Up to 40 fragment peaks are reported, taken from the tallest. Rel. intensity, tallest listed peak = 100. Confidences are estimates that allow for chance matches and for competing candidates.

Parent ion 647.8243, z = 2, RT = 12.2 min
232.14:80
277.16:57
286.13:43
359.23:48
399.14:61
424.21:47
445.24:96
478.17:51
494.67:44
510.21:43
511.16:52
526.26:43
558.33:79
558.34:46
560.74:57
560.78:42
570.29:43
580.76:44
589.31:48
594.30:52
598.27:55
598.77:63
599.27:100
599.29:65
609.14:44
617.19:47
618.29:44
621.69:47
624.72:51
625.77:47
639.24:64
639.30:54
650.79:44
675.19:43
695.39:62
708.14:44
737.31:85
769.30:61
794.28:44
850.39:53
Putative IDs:
  VGADQEHLVNGR, probability 70%
Neutral mass: 1293.634 Da
What each peak is:
- 232.14: y2
- 558.33: y5
- 639.30: precursor-NH3 2+
- 695.39: y6
- 737.31: b7
- 850.39: b8

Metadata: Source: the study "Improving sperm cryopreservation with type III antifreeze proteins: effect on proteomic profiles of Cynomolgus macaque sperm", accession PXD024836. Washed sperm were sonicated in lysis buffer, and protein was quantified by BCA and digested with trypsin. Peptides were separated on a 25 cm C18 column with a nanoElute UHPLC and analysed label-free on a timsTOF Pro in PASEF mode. Sample details: organism: Macaca fascicularis; material: sperm. The proteins were cleaved with trypsin. Instrument: timsTOF Pro.